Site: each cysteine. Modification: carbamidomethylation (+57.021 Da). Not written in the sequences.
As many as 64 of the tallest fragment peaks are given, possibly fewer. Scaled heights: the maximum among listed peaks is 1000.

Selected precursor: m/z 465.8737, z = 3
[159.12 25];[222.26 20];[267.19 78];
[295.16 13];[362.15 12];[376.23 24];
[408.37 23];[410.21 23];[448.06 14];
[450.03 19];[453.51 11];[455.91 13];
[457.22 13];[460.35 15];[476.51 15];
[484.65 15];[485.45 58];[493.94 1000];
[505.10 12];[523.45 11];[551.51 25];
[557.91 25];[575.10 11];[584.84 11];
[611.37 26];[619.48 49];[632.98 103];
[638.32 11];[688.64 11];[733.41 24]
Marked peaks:
y3 +NSR 376.23
y5 +QD 619.48
y7 +GG 733.41
y9 2+ +PR 493.94
y10 2+ +D 551.51
y11 2+ +Y 632.98
b3 +MYD 410.21
b11 2+ 611.37
a2 267.19
Candidates, best first: {"MYDPRGGQDNSR": "almost certain, 99%"}
Mods: none
Molecular formula: C55H86N20O21S
Error: -0.3 ppm
Share of listed intensity explained: 79%
Residues whose order the peaks leave open: P4-R5, Q8-D9, N10-S11

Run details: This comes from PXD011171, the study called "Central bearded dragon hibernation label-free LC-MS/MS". The sample derives from Pogona vitticeps. The proteins had been digested by trypsin. Source instrument: Orbitrap Fusion Lumos. Expect fragment mass errors of up to 0.5 m/z.